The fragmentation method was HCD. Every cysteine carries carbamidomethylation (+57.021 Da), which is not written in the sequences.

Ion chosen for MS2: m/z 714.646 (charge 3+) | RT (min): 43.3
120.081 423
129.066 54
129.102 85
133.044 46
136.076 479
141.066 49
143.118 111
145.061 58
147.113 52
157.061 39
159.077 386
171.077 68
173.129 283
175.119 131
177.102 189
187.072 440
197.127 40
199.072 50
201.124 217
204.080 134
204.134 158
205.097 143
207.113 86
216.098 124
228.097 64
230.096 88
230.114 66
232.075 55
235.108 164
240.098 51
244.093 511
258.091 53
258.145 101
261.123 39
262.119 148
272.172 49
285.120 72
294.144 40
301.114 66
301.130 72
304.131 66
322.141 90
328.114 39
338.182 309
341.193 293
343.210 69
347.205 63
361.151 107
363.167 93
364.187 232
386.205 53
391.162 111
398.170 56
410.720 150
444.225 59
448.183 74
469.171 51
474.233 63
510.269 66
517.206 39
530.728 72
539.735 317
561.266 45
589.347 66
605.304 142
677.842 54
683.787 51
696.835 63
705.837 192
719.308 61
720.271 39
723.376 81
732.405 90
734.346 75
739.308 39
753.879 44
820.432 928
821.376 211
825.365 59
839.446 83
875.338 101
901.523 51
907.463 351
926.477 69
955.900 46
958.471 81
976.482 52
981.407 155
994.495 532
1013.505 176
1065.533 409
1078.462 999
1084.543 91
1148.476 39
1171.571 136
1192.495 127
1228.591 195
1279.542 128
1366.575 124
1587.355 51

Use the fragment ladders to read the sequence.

In neutral form, the 3+ precursor at m/z 714.646 has a mass of 2140.916 Da.

y fragments, read from the C-terminus, starting with one water and one proton (19.018):
y1 147.113: +128.095 = K
y2 204.134: +57.021 = G
y3 341.193: +137.059 = H
y5 605.304: +264.111 = tentatively T + Y, order unknown
y6 734.346: +129.042 = E
y7 821.376: +87.030 = S
y8 981.407: +160.031 = C(+57.02)
y9 1078.462: +97.055 = P
y10 1192.495: +114.033 = N
y11 1279.542: +87.047 = S
y12 1366.575: +87.033 = S
Intact peptide (MH+) less the final y ion: 775.35 = a gap, not read here

b series (read from the N-terminus; start 1.007, a proton):
b 187.072: +186.065 = tentatively W, or A + D, or E + G, order unknown
b 244.093: +57.021 = G
b 391.162: +147.069 = F
b 448.183: +57.021 = G
b 561.266: +113.083 = L/I

Between the cleavages of b 561.266 and y 1366.575, by the precursor mass: 215.09 = tentatively N + T, or Q + S, order unknown

Partial sequence: <186.065>GFGL<215.09>SSNPCSE<264.111>HGK. Any L could be I.

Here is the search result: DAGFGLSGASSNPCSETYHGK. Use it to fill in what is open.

- DA: calculated 186.064, observed 186.065
- SGA: calculated 215.091, observed 215.09
- TY: calculated 264.111, observed 264.111
The peptide's calculated mass is 2140.912 Da.

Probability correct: 99%
Annotation: 120.08 immonium F | 129.10 y1-H2O | 133.04 immonium C(cam) | 136.08 immonium Y | 147.11 y1 | 159.08 a2 | 187.07 b2 | 204.13 y2 | 216.10 a3 | 244.09 b3 | 258.15 int(GLS) | 262.12 int(GFG) | 341.19 y3 | 363.17 a4 | 391.16 b4 | 448.18 b5 | 530.73 y9-H2O++ | 539.74 y9++ | 561.27 b6 | 605.30 y5 | 683.79 y12++ | 719.31 y13++ | 734.35 y6 | 739.31 y14-NH3++ | 821.38 y7 | 981.41 y8 | 1078.46 y9 | 1192.50 y10 | 1279.54 y11 | 1366.58 y12